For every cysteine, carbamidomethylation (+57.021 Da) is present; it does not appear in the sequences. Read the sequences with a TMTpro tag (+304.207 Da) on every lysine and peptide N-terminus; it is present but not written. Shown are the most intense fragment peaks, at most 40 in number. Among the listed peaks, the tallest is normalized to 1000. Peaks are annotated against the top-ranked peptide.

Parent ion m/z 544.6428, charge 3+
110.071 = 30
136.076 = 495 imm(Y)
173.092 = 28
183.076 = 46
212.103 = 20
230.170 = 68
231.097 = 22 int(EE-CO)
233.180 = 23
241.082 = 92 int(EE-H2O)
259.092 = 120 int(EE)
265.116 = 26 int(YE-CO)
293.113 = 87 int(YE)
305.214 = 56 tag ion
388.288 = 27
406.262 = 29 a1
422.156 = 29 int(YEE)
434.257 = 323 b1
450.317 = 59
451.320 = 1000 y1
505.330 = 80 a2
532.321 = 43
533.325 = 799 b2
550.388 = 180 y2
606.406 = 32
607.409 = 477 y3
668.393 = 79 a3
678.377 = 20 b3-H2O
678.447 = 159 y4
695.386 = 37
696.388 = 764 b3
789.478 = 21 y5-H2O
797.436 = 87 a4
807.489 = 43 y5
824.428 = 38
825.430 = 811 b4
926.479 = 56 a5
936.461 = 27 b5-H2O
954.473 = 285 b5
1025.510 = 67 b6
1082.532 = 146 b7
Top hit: EVYEEAGVK, probability 0.99
Modified residues: only the fixed ones | Chemical formula: C61[13C]14H120N12[15N]4O23 | Precursor error: +0.1 ppm | Matched intensity: 93% | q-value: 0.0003 | Observed mass: 1630.907 Da | Order taken from the database: none

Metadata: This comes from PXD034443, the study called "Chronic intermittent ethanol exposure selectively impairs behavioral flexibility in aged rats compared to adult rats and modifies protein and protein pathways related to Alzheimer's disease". The biological source of the sample is Rattus norvegicus. Recorded for this sample: material: hippocampus; time: young adult (8 weeks old at start); tmt mix: ethanol gavage and water gavage rats; fraction: 15. enzyme=trypsin. Spectra were acquired on Q Exactive HF.